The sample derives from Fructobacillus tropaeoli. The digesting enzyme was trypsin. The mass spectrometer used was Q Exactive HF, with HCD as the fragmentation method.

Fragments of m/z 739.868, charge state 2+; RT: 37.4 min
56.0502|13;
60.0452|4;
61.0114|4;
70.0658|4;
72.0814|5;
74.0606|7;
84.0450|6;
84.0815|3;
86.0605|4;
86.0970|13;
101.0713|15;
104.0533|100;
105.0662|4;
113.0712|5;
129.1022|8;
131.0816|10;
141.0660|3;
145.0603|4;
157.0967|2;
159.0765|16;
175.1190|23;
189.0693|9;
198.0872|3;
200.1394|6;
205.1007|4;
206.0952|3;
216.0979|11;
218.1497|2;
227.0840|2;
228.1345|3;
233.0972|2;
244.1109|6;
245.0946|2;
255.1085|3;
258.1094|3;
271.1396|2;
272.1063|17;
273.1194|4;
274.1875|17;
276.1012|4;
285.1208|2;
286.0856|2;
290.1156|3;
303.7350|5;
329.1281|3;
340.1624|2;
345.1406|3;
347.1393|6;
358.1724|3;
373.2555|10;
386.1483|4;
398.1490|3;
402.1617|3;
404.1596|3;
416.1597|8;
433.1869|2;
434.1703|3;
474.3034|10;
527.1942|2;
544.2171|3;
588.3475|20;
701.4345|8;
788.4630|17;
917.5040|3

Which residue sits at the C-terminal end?
Arginine, written R.

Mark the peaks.
y1 = 175.1190 | y2 = 274.1875 | y3 = 373.2555 | y4 = 474.3034 | y5 = 588.3475 | y6 = 701.4345 | y7 = 788.4630 | y8 = 917.5040 | b2 = 159.0765 | b3 = 290.1156 | b4 = 347.1393 | b5 = 434.1703 | b2-H2O = 141.0660 | b3-H2O = 272.1063 | b4-H2O = 329.1281 | b5-H2O = 416.1597 | b6-H2O = 544.2171 | a2 = 131.0816 | int. GS = 145.0603 | int. MG = 189.0693 | int. SQ-H2O = 198.0872 | int. IN-CO = 200.1394 | int. TM-CO = 205.1007 | int. SQ = 216.0979 | int. IN = 228.1345 | int. TM = 233.0972 | int. GSQ-H2O = 255.1085 | int. QE = 258.1094 | int. GSQ = 273.1194 | int. MGS = 276.1012 | int. SQE = 345.1406 | int. GSQE = 402.1617 | int. MGSQ = 404.1596 | imm(S) = 60.0452 | imm(V) = 72.0814 | imm(T) = 74.0606 | imm(E-H2O) = 84.0450 | imm(L/I) = 86.0970 | imm(Q) = 101.0713 | imm(M) = 104.0533

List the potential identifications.
GTMGSQESINTVVR (0.99)

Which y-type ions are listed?
y1, y2, y3, y4, y5, y6, y7 and y8.

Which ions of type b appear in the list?
b2, b3, b4 and b5.

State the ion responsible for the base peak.
It is imm(M) at m/z 104.0533: the immonium ion of methionine.